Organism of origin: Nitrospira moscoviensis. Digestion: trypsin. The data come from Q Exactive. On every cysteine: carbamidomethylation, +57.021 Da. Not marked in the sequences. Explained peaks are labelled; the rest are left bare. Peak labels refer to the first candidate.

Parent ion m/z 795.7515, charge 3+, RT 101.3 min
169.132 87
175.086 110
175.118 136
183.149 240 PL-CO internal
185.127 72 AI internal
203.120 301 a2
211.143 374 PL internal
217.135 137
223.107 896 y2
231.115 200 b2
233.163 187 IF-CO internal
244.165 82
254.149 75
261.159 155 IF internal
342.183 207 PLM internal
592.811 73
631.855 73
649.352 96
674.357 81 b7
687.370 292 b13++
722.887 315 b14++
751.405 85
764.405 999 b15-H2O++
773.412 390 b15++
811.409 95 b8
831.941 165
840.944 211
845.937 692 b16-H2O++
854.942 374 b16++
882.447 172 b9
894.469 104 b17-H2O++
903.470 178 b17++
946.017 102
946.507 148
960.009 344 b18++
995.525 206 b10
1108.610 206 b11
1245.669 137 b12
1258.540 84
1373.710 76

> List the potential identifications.
MVLGSVSHAILHQATYPLMIFG, 99%

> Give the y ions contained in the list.
y2.

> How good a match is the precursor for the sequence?
Calc. m/z 795.7534, error -2.4 ppm.

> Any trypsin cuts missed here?
Zero missed sites.

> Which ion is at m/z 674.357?
Peak m/z 674.357 -> b7: the first 7 residues (MVLGSVS), charge 1+.